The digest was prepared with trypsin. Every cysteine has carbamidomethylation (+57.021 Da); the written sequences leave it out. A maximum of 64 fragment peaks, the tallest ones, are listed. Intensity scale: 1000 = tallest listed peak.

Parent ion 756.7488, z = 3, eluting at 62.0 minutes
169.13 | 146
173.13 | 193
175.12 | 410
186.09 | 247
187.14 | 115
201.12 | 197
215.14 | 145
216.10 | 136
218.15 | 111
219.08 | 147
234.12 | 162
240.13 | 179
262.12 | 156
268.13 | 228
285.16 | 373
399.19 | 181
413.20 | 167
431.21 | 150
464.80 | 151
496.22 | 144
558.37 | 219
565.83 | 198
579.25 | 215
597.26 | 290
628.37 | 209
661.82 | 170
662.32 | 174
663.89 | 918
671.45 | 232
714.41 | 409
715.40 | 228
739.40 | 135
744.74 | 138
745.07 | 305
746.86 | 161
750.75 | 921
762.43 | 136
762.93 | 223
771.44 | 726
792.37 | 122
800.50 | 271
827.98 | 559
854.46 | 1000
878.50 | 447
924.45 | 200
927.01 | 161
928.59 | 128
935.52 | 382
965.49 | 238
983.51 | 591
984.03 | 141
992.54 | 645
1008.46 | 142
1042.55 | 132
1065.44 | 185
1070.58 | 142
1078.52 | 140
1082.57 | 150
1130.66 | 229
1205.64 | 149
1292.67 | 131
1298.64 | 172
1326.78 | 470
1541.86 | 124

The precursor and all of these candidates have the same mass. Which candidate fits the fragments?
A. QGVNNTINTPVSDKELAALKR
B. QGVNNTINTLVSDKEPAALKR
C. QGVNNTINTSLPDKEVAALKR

QGVNNTINTPVSDKELAALKR, choice A. The matched b and y ions number 21 for A, 15 for B and 15 for C.

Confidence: firm, 99%
Peaks accounted for: 175.12 y1, 186.09 b2, 187.14 int(TI-CO), 215.14 int(TI), 216.10 int(NT), 268.13 b3-NH3, 285.16 b3, 399.19 int(PVSD), 464.80 y8^2+, 496.22 b5-NH3, 558.37 y5, 565.83 y10^2+, 597.26 b6-NH3, 663.89 y12^2+, 671.45 y6, 714.41 y13^2+, 750.75 precursor-H2O^3+, 762.43 y14-H2O^2+, 762.93 y14-NH3^2+, 771.44 y14^2+, 800.50 y7, 827.98 y15^2+, 878.50 y16^2+, 924.45 b9-H2O, 927.01 y17-NH3^2+, 928.59 y8, 935.52 y17^2+, 983.51 b19^2+, 984.03 y18-NH3^2+, 992.54 y18^2+, 1070.58 y20^2+, 1130.66 y10, 1326.78 y12, 1541.86 y14